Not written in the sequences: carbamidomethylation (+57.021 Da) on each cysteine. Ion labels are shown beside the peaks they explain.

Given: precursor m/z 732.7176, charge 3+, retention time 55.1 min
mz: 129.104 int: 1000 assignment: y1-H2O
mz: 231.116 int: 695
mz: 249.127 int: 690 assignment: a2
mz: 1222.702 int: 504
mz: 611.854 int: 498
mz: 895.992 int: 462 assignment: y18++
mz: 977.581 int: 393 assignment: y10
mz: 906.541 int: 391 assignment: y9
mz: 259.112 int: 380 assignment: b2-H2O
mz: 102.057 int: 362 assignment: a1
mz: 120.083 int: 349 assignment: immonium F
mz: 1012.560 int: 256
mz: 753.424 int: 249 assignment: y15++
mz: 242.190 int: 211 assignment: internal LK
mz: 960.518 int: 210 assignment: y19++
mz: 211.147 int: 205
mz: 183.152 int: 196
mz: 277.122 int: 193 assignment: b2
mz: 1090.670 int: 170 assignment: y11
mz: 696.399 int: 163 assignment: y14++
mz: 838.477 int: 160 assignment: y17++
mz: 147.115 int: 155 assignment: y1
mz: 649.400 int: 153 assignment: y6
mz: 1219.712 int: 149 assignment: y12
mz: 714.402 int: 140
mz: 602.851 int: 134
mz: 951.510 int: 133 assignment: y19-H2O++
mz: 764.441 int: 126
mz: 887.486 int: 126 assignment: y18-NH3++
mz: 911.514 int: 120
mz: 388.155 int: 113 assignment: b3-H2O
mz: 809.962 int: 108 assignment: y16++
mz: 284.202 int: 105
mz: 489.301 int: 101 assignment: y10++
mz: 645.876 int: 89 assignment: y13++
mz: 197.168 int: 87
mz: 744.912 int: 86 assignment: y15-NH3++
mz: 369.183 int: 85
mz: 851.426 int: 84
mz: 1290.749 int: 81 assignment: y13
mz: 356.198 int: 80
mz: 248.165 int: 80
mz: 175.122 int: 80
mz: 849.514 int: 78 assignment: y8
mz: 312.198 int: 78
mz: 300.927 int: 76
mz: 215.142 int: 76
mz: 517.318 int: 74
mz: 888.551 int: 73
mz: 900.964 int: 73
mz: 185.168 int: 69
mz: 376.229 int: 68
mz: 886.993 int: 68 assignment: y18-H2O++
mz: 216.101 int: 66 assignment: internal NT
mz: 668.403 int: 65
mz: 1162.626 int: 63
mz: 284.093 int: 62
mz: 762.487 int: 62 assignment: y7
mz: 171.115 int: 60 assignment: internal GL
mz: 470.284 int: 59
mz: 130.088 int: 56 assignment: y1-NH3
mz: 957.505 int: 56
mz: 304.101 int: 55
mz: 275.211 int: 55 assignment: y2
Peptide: EFEN[Deamidated]GLNTAEIAGSISSSLKK (99%)
Chemical formula: C94H154N24O36
Calculated mass: 2195.0958 Da
Error: +16.0 ppm
Explained intensity: 62%
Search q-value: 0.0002
Source protein: Threonine--tRNA ligase (thrS, A0A2X0S0J4)
Location: 12-32
Observed mass: 2195.131 Da

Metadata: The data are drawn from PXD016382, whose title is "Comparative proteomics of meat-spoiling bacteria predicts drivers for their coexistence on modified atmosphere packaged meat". The sample: material: bacterial cells; medium: meat simulation medium; time: exponential growth phase. The digestion used trypsin. Fragmentation by HCD; spectra measured on Q Exactive HF-X.